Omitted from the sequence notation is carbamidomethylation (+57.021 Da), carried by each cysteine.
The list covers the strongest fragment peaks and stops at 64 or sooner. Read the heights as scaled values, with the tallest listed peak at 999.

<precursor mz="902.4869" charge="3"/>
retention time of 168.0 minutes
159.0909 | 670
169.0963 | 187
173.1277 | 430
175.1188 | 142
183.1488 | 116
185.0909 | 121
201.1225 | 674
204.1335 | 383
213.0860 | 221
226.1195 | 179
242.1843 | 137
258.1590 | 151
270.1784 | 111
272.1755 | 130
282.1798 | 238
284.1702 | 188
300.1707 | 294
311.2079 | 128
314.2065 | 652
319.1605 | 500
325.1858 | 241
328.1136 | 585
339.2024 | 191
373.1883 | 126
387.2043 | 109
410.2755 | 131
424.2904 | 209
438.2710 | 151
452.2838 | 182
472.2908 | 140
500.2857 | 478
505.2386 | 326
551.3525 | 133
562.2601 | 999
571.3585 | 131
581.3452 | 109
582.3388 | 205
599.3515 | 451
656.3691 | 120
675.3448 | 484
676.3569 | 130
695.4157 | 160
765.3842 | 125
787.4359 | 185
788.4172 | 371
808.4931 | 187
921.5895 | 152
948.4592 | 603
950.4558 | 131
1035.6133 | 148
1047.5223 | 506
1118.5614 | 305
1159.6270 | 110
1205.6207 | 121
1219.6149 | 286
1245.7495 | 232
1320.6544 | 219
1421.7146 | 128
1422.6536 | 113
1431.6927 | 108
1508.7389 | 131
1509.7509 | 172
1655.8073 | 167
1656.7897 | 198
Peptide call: SLLWVGPALLFSTTTAVCLLGWDGK
Confidence: very high
Modified residues: only the fixed ones
Calculated monoisotopic mass: 2704.4298 Da
Matched intensity: 67%
Bond coverage: 18 of 24
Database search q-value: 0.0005
Peak labels: 204.1335 is y2+; 319.1605 is y3+; 505.2386 is y4+; 562.2601 is y5+; 675.3448 is y6+; 948.4592 is y8+; 1047.5223 is y9+; 1118.5614 is y10+; 1219.6149 is y11+; 1320.6544 is y12+; 1421.7146 is y13+; 1508.7389 is y14+; 1655.8073 is y15+; 201.1225 is b2+; 314.2065 is b3+; 500.2857 is b4+; 599.3515 is b5+; 656.3691 is b6+; 581.3452 is b5-H2O+; 173.1277 is a2+; 472.2908 is a4+; 571.3585 is a5+; 169.0963 is int(PA); 226.1195 is int(GPA); 272.1755 is int(LW-CO); 282.1798 is int(PAL); 300.1707 is int(LW); 325.1858 is int(VGPA); 339.2024 is int(GPAL); 373.1883 is int(VCL); 387.2043 is int(CLL); 159.0909 is immonium W; 1509.7509 is y14+ iso1

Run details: Derived from Arabidopsis thaliana. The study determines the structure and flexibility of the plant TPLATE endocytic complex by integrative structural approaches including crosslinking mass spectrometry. Protease: trypsin.